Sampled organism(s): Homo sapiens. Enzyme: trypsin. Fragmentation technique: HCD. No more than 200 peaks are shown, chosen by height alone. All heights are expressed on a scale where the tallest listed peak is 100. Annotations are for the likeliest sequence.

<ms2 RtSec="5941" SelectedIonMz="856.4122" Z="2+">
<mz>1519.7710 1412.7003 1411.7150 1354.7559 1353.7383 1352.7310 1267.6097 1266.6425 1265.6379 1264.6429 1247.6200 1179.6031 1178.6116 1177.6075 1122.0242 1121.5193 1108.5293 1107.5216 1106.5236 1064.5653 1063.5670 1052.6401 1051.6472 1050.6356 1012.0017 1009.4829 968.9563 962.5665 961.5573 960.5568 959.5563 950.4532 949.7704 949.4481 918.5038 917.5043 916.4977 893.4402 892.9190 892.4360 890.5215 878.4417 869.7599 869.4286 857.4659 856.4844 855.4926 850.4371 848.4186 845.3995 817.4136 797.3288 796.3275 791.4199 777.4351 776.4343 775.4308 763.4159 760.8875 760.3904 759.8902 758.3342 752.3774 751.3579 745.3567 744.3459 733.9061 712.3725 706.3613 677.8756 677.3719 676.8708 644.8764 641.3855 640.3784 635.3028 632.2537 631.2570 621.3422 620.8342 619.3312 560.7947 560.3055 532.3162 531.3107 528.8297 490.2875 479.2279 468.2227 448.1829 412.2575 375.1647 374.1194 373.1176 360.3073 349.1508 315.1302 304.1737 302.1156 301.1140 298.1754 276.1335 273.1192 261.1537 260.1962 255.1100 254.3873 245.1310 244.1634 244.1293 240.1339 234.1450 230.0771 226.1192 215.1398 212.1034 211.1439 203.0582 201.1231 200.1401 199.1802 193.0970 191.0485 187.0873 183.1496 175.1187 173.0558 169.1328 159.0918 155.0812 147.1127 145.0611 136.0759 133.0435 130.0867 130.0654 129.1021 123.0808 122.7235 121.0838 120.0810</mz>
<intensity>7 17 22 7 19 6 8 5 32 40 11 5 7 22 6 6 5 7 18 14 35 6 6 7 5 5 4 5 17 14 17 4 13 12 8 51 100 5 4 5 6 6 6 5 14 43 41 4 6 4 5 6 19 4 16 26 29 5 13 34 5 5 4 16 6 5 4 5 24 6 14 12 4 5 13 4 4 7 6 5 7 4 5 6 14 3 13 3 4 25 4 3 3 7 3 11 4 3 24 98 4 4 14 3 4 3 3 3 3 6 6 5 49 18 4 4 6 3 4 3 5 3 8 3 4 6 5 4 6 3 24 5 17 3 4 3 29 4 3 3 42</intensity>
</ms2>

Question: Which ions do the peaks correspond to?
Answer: y1 +K = 147.1127, y2 +I = 260.1962, y4 +ET = 490.2875, y5 +E = 619.3312, y6 +S = 706.3613, y8 +PI = 916.4977, y9 +F = 1063.5670, y10 +N = 1177.6075, y11 +S = 1264.6429, y12 +F = 1411.7150, b1 +[+43.0058]-E = 173.0558, b2 +G = 230.0771, b3 +A = 301.1140, b4 +F = 448.1829, b7 +SNF = 796.3275, y1-H2O = 129.1021, y1-NH3 = 130.0867, y11-NH3 = 1247.6200, a1 = 145.0611, a3 = 273.1192, int(PI-CO) = 183.1496, int(IS) = 201.1231, int(PI) = 211.1439, int(TI) = 215.1398, int(GAF) = 276.1335, int(PIS) = 298.1754, int(FSN) = 349.1508, imm(F) = 120.0810, imm(F) 13C = 121.0838, b3 13C = 302.1156, b7 13C = 797.3288, y8 13C = 917.5043, y8 13C2 = 918.5038, y9 13C = 1064.5653, y10 13C = 1178.6116, y11 13C = 1265.6379, y11 13C2 = 1266.6425

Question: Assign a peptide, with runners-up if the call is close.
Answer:
  [+43.0058]-EGAFSNFPISEETIK (prob. 0.99)